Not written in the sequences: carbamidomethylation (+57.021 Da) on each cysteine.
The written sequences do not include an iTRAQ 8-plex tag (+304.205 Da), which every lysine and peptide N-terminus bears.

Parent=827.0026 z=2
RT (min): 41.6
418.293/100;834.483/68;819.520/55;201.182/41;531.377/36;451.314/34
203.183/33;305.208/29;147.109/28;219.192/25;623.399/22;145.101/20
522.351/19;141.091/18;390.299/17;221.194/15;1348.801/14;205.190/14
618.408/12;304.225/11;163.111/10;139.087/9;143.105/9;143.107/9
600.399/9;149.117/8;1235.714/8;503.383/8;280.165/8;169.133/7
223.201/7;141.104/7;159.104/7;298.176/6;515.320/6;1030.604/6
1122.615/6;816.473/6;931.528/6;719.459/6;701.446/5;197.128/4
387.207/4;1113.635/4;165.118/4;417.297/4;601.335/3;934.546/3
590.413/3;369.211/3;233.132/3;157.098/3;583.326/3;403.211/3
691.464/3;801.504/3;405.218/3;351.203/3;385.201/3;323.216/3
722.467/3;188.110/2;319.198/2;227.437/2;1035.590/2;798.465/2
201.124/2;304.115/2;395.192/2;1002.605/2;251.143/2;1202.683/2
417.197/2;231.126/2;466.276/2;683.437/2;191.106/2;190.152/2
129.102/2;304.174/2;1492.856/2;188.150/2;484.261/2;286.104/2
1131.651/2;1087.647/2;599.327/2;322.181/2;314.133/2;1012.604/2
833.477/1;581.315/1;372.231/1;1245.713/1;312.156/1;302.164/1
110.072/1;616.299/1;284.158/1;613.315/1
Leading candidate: LLSTDPVTAK, high
Theoretical neutral mass: 1651.9970 Da
Explained intensity: 57%
Cleavages seen: 9 of 9
Explained peaks: 451.31 [y1], 522.35 [y2], 623.40 [y3], 722.47 [y4], 819.52 [y5], 934.55 [y6], 1035.59 [y7], 1122.62 [y8], 1235.71 [y9], 418.29 [b1], 531.38 [b2], 618.41 [b3], 719.46 [b4], 834.48 [b5], 931.53 [b6], 1030.60 [b7], 1131.65 [b8], 1202.68 [b9], 801.50 [y5-H2O], 600.40 [b3-H2O], 701.45 [b4-H2O], 816.47 [b5-H2O], 1113.64 [b8-H2O], 390.30 [a1], 503.38 [a2], 590.41 [a3], 691.46 [a4], 1002.61 [a7], 169.13 [PV-CO internal], 197.13 [PV internal], 280.17 [PVT-H2O internal], 298.18 [PVT internal], 312.16 [DPV internal], 314.13 [TDP internal], 369.21 [PVTA internal], 417.20 [LSTD internal], 305.21 [whole tag]

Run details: The sample was taken from Capra hircus. Conditions of this sample: strain: Anhui white goat; material: ovary; itraq mix: prepubertal and pubertal ovaries. enzyme=trypsin. MS/MS acquired on Q Exactive HF.